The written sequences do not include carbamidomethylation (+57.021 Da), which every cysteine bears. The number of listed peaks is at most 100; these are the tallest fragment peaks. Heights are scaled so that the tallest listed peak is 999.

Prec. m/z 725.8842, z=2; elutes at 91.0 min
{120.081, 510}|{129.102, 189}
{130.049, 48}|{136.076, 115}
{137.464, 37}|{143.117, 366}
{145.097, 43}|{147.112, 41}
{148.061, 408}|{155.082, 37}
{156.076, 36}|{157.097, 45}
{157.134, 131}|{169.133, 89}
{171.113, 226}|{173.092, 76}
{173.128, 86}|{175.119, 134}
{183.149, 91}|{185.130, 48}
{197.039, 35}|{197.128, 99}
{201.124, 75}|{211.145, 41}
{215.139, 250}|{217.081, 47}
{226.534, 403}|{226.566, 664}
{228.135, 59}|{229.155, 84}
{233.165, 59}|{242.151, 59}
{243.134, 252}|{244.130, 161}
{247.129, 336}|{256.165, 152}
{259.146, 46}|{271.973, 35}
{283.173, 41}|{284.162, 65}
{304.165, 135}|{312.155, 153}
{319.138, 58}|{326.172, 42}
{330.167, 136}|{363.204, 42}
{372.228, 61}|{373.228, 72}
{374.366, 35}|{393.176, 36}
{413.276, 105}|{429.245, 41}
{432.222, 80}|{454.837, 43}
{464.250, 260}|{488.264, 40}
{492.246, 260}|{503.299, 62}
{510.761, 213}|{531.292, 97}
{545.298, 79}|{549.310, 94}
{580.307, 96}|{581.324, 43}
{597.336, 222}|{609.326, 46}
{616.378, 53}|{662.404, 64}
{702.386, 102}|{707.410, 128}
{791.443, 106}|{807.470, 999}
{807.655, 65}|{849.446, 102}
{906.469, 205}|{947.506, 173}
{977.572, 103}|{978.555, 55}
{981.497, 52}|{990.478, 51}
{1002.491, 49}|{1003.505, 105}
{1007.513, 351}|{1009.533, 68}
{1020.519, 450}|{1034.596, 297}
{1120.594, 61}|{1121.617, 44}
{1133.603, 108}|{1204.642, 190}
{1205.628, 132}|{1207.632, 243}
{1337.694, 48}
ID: KMIDTLFNGLAVE
ID confidence: firm
PTMs: none | Formula: C65H107N15O20S | Error: +0.1 ppm | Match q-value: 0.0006 | Protein match: Peptide ABC transporter substrate-binding protein (CBS1_06675, A0ABX5QSF3) | Precursor neutral mass: 1449.754 Da
Peak labels: imm(F) = 120.081 | b9 = 1020.519 | y1 = 148.061 | y2 = 247.129 | b9^2+ = 510.761 | b11 = 1204.642 | int. IDT-H2O = 312.155 | int. IDT = 330.167 | b10 = 1133.603 | b7 = 849.446 | b6 = 702.386 | int. LFNG = 432.222 | b3 = 373.228 | int. GLA = 242.151 | int. FNG = 319.138 | y1-H2O = 130.049

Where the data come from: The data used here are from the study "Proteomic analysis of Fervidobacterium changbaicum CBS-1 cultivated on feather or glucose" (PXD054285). organism=Fervidobacterium changbaicum. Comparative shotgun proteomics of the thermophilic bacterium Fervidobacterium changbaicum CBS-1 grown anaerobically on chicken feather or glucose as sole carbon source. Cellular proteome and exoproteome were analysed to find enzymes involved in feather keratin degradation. Bead-beating protein extraction, short SDS-PAGE migration, single band excision, cysteine alkylation, trypsin digestion; Exploris 480 data-dependent acquisition, label-free spectral counting. The enzyme used for digestion was trypsin. The peptides were measured on Orbitrap Exploris 480.